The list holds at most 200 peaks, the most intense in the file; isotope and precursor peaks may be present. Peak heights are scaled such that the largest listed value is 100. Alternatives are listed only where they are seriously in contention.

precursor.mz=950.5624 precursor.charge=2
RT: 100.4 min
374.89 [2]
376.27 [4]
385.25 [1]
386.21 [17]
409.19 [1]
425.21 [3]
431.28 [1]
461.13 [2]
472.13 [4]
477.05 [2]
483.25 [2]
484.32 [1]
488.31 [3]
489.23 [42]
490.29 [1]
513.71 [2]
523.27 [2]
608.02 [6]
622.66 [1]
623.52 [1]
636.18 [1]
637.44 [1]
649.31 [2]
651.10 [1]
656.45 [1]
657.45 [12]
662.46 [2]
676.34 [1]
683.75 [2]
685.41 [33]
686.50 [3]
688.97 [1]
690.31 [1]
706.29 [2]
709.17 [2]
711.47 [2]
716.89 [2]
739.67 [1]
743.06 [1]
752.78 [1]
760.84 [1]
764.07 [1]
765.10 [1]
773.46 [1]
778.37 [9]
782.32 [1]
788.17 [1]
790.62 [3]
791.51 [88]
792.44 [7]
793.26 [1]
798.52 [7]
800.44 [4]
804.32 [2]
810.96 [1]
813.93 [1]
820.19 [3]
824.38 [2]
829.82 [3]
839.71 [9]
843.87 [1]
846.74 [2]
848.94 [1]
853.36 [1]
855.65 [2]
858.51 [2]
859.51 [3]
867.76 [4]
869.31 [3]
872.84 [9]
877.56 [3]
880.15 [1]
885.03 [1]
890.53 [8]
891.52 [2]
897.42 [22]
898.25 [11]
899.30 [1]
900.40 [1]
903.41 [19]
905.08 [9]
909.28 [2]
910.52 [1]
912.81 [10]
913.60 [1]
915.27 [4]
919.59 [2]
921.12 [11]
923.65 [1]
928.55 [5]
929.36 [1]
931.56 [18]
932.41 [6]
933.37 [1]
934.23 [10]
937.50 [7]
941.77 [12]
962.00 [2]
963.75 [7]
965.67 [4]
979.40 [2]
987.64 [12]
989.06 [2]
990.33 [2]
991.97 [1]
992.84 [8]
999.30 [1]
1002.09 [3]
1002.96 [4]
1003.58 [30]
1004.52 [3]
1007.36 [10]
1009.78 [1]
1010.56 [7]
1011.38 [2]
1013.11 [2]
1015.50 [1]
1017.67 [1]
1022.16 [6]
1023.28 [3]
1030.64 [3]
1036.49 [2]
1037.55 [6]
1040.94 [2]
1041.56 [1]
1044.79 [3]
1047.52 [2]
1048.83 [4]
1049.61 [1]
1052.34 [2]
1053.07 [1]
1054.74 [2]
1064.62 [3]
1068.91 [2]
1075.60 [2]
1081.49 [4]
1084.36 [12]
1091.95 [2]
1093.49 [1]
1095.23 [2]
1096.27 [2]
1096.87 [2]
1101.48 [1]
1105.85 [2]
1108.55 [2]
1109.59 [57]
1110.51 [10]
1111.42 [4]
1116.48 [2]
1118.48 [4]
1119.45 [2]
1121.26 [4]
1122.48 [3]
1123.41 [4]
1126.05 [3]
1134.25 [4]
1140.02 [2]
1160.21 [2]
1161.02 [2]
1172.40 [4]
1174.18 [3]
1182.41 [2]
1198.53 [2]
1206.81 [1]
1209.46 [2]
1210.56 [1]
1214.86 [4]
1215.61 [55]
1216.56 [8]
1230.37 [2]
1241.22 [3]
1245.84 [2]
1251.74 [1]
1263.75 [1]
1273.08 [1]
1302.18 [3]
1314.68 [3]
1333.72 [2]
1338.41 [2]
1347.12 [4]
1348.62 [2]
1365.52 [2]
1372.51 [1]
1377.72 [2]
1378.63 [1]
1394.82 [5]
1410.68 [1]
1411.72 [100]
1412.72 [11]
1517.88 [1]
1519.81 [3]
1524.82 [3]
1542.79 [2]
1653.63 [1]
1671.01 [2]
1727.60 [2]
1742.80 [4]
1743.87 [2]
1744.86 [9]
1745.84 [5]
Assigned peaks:
ion	m/z
y(1) +K(tmt)	376.27
y(2) +F	523.27
y(5) +PGN	791.51
y(6) +V	890.53
y(7) +L	1003.58
y(8) +D	1118.48
y(9) +P	1215.61
y(10) +V	1314.68
y(11) +P	1411.72
b(2) +MK(tmt)	489.23
b(4) +PV	685.41
b(6) +PD	897.42
b(7) +L	1010.56
b(8) +V	1109.59
b(12)	1524.82
y(11)-NH3	1394.82
b(2)-NH3	472.13
a(4)	657.45
prec-H2O^2	941.77
b(2)+i	490.29
b(4)+i	686.50
y(5)+i	792.44
y(6)+i	891.52
b(6)+i	898.25
y(7)+i	1004.52
b(7)+i	1011.38
b(8)+i	1110.51
y(8)+i	1119.45
y(9)+i	1216.56
y(11)+i	1412.72
Shortlist:
1) MK(tmt)PVPDLVPGNFK(tmt) (prob. 0.99)
Calculated monoisotopic mass: 1899.1058 Da; Error: +2.4 ppm; Share of listed intensity explained: 52%; Bond coverage: 9 of 12; Species: Homo sapiens; Precursor neutral mass: 1899.110 Da; Order not shown by the fragments: M1-K2, P9-N11

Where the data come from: The sample was sourced from Homo sapiens. Enzymatic digestion was performed using trypsin. Acquisition details: instrument Orbitrap Fusion, fragmentation CID. Fragment masses are of low resolution, good to about 0.5 m/z.